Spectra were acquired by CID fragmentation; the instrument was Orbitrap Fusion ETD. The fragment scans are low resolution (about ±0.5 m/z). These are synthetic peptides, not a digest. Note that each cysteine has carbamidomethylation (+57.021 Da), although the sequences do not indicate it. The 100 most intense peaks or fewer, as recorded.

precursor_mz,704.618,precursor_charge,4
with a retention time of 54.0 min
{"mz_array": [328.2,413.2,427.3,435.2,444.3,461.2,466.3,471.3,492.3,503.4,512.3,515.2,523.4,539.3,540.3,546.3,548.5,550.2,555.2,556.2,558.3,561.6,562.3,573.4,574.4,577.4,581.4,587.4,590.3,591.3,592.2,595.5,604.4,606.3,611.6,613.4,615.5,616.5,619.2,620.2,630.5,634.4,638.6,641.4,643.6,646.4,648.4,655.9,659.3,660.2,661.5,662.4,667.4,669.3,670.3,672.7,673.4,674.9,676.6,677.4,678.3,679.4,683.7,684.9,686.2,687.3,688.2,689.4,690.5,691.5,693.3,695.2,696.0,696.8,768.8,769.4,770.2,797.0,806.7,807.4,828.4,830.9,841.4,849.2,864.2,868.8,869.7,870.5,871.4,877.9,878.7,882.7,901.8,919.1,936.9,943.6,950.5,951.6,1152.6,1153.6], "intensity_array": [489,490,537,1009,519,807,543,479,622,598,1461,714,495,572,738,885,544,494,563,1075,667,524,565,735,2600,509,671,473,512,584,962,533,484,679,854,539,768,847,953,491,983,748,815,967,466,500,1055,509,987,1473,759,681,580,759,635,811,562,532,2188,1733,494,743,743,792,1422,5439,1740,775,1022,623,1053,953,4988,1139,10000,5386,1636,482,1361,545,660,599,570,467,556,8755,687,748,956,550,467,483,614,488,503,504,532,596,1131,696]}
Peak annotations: no assignments
Putative IDs: none found
Observed mass: 2814.443 Da